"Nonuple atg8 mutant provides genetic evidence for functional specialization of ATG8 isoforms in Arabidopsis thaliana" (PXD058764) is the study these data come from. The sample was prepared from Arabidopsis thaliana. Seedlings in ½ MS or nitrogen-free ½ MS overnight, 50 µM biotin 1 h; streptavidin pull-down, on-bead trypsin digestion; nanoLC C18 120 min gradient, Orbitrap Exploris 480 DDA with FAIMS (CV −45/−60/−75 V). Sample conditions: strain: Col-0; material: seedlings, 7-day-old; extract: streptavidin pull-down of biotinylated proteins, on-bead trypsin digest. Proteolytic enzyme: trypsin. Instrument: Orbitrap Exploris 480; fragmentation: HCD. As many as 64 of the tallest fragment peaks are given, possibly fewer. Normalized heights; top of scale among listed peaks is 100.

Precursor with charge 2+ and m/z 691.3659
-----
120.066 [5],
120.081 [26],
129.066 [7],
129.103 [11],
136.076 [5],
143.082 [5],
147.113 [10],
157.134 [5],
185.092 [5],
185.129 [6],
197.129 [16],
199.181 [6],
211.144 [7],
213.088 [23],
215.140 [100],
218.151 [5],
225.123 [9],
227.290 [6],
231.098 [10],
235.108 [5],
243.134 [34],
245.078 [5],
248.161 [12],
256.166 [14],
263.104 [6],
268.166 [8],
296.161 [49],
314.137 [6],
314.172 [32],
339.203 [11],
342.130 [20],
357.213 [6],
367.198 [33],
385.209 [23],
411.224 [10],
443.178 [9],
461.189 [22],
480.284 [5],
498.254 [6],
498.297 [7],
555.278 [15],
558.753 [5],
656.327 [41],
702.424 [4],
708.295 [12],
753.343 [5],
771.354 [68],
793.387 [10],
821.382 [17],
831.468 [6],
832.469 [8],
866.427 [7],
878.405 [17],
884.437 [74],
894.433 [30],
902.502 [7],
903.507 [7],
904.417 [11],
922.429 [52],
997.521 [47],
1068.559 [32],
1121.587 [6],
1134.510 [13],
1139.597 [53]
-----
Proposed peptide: EIAALIDTGSYTK
Chance of being right: 99%
Mods: none | Elemental formula: C61H100N14O22 | Precursor mass error: +2.6 ppm | Explained intensity: 64% | Bond coverage: 11 of 12 | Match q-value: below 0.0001 | Order taken from the database: E1-I2
Labelled peaks:
a2	215.140
y8	884.437
y7	771.354
y11	1139.597
b3-18	296.161
y9	997.521
y6	656.327
b2	243.134
b4-18	367.198
y10	1068.559
b3	314.172
b4	385.209
y5	555.278
int(IAA)	256.166
y2	248.161
y1-18	129.103
y1	147.113
y3	411.224
b2-18	225.123
b5	498.297
y8-18	866.427
y4	498.254
int(IA)	185.129
y11-18	1121.587
a4	357.213
b5-18	480.284
imm Y	136.076
int(IA-28)	157.134
y7-18	753.343
int(AA)	143.082